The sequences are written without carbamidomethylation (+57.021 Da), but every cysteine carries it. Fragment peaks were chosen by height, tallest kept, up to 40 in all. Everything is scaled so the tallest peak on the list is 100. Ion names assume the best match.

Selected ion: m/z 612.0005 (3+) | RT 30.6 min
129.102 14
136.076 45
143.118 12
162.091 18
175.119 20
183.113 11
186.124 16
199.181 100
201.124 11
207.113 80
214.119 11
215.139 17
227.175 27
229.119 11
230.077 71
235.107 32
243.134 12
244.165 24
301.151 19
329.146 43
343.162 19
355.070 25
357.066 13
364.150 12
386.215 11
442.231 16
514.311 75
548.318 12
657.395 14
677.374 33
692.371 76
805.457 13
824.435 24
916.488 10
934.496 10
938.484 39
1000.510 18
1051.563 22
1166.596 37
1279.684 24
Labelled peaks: 514.31 = y4; 677.37 = y5 +Y; 824.44 = y6 +F; 938.48 = y7 +N; 1051.56 = y8 +L; 1166.60 = y9 +D; 1279.68 = y10 +I; 227.18 = b2 +LL; 129.10 = y1-H2O; 199.18 = a2; 329.15 = internal DNV; 343.16 = internal LDN; 442.23 = internal LDNV; 136.08 = immonium Y
Possible identities:
- LLDNVIDLNFYPNRK (99%)
Modified residues: none | Calculated monoisotopic mass: 1832.9785 Da | Precursor error: +0.6 ppm | Bonds covered: 8 of 14 | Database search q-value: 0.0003 | From protein: Ribonucleoside-diphosphate reductase subunit alpha (nrdA, P55982) | Protein positions: 523-537 | Organism: Helicobacter pylori | Neutral mass: 1832.980 Da | Order not shown by the fragments: D3-V5, P12-K15

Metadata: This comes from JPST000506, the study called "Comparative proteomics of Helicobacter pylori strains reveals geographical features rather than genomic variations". The study profiles the whole proteomes of 7 Helicobacter pylori strains by LC-MS/MS. It searches the data against a non-redundant tryptic peptide database built from 52 sequenced H. pylori genomes, so that strains without a sequenced genome can also be analysed. Strains are clustered by proteome profile and compared with genome-based clustering, and phosphorylation sites are identified. Digest: trypsin.